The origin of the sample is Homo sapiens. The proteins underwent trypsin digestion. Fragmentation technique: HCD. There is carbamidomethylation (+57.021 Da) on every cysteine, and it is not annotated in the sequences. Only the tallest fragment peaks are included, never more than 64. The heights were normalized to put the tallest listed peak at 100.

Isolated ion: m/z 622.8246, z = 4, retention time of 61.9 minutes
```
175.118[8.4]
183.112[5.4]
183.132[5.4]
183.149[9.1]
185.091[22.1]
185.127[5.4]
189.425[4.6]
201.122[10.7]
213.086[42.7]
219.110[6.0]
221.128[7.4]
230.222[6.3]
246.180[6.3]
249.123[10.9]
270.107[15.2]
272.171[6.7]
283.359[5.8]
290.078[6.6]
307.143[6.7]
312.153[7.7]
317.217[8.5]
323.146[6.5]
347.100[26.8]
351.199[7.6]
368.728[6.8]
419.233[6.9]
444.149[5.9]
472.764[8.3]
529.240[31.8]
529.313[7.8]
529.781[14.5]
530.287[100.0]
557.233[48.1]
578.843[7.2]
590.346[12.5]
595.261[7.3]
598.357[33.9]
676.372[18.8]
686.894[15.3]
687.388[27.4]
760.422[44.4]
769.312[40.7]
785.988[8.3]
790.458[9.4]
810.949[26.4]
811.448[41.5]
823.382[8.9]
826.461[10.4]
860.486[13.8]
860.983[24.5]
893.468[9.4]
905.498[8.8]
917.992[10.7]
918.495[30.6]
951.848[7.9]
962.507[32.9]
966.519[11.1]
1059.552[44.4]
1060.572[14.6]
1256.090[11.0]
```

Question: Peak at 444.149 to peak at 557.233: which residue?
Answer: The spacing of 113.084 matches leucine or isoleucine (L/I), whose residue mass is 113.084.

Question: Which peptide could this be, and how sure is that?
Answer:
  CEGPIPDVTFELLREGETKAVK: 0.99

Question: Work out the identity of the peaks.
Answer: y2 at 246.180, b2 at 290.078, int. PDV at 312.153, y3 at 317.217, b3 at 347.100, b4 at 444.149, a5 at 529.240, b5 at 557.233, y12²⁺ at 686.894, y13²⁺ at 760.422, b7 at 769.312, y14²⁺ at 810.949, y14²⁺ 13C at 811.448, y15²⁺ at 860.486, y15²⁺ 13C at 860.983, y16²⁺ at 917.992, y17²⁺ at 966.519

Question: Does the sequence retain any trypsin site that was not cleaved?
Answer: 2, namely after R14 and K19.

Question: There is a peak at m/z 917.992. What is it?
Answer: At m/z 917.992: y16²⁺, corresponding to the last 16 residues (DVTFELLREGETKAVK), charge 2+.